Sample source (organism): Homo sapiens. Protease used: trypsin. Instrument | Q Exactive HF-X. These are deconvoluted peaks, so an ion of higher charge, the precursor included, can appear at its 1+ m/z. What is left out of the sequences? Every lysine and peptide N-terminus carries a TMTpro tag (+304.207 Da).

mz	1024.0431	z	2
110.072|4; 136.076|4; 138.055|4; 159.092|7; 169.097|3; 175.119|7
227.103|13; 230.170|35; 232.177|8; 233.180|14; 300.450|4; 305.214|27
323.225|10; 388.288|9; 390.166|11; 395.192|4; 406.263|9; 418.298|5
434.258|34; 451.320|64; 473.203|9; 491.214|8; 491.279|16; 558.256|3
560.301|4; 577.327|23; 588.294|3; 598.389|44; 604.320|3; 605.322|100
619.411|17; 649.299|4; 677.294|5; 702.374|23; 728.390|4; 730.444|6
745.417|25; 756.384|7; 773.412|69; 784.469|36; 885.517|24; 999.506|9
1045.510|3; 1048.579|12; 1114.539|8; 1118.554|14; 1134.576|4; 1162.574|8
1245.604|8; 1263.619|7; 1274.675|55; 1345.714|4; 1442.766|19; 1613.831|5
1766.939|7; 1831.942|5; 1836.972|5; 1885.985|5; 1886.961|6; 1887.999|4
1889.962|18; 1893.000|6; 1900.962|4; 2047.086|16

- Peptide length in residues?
  12 amino acid residues.

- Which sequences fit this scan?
  1) EGNPAPEYTWFK (prob. 99%)

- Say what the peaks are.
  [(451.320, "y1"), (598.389, "y2"), (784.469, "y3"), (885.517, "y4"), (1048.579, "y5"), (1274.675, "y7"), (1345.714, "y8"), (1442.766, "y9"), (1613.831, "y11"), (434.258, "b1"), (491.279, "b2"), (605.322, "b3"), (702.374, "b4"), (773.412, "b5"), (999.506, "b7"), (1162.574, "b8"), (1263.619, "b9"), (588.294, "b3-NH3"), (756.384, "b5-NH3"), (1245.604, "b9-H2O"), (406.263, "a1"), (577.327, "a3"), (745.417, "a5"), (1134.576, "a8"), (2047.086, "parent"), (169.097, "int(PA)"), (227.103, "int(PE)"), (390.166, "int(PEY)"), (395.192, "int(PAPE)"), (491.214, "int(PEYT)"), (558.256, "int(PAPEY)"), (677.294, "int(PEYTW)"), (136.076, "immonium Y"), (159.092, "immonium W"), (305.214, "intact tag")]